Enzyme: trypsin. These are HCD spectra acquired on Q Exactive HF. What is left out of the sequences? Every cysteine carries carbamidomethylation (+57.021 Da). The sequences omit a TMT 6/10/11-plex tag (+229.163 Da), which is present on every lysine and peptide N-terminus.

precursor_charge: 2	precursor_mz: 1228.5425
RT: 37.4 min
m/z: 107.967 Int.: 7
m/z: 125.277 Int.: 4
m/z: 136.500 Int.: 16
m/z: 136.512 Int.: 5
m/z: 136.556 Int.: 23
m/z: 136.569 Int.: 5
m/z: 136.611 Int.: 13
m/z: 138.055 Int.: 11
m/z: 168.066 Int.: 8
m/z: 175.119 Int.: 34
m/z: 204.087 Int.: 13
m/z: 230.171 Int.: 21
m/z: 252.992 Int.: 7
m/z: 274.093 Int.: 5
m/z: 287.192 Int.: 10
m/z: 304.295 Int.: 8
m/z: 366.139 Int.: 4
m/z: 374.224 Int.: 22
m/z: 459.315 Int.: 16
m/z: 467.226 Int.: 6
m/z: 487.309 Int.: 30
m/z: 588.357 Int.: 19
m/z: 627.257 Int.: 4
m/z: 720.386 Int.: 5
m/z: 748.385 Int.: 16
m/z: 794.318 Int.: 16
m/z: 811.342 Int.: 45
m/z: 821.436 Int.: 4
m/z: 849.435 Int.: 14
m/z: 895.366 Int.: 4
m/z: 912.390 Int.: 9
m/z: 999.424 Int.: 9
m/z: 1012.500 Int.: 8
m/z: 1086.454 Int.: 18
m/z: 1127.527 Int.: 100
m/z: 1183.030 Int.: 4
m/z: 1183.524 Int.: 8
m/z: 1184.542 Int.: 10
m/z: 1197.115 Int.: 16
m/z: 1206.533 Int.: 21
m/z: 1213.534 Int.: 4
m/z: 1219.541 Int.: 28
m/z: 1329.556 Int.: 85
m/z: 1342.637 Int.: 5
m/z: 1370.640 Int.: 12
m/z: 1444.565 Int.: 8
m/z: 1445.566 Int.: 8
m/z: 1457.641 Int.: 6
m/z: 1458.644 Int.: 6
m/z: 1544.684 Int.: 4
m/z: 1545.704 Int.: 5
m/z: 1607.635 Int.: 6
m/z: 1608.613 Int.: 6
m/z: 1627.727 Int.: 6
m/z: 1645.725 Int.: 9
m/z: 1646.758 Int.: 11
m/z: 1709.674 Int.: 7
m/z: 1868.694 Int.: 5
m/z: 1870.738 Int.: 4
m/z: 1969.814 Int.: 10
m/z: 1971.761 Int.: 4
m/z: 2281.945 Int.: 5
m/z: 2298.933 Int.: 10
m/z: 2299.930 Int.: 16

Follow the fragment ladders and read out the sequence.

Precursor neutral mass is 2455.070 Da (m/z 1228.5425, charge state 2+).

y series | from C-terminus | start H2O + H+ (19.018):
y1 175.119: +156.101 = R
y3 467.226: +292.107 = tentatively E + Y, order unknown
y4 627.257: +160.031 = C(+57.02)
y6 811.342: +184.085 = tentatively P + S, order unknown
y7 912.390: +101.048 = T
y8 999.424: +87.034 = S
y9 1086.454: +87.030 = S
y11 1329.556: +243.102 = tentatively D + Q, or E + N, or G + W, order unknown
y13 1607.635: +278.079 = tentatively D + Y, or M + M(+15.99), order unknown
Taking the last y ion from MH+ leaves 848.44 = an open gap

We read the b series from the N-terminus, starting from a proton (1.007):
b1 287.192: +286.185 = G with the terminal +229.16
b2 374.224: +87.032 = S
b3 487.309: +113.085 = L/I
b4 588.357: +101.048 = T
b5 748.385: +160.028 = C(+57.02)
b6 849.435: +101.050 = T
b7 1012.500: +163.065 = Y
b8 1127.527: +115.027 = D
b9 1184.542: +57.015 = G
b(n) 1544.684: +360.142 = an open gap
b(n) 1645.725: +101.041 = T
b(n) 2281.945: +636.220 = an open gap
Delta (MH+ - H2O - last b): 156.12 = R

From b 1184.542, y 1086.454 and the neutral mass: 186.09 = W

Partial sequence: GSLTCTYDGWSST<184.085>C<292.107>R. I and L are not distinguished.

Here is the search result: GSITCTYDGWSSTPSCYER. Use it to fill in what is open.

Gap 184.085 -> PS (184.085)
Gap 292.107 -> YE (292.106)
Whole peptide: calculated 2455.062 Da, measured 2455.070.

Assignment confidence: very high, 99%
Interpreted peaks:
1127.53	b8
1329.56	y11
811.34	y6
175.12	y1
487.31	b3
1219.54	precursor-H2O 2+
374.22	b2
230.17	tag ion
588.36	b4
1086.45	y9
794.32	y6-NH3
459.32	a3
748.39	b5
849.44	b6
1184.54	b9
287.19	b1
912.39	y7
1645.73	b13
999.42	y8
1012.50	b7
1607.64	y13
1627.73	b13-H2O
467.23	y3
2281.95	b18
1544.68	b12
895.37	y7-NH3
627.26	y4
821.44	a6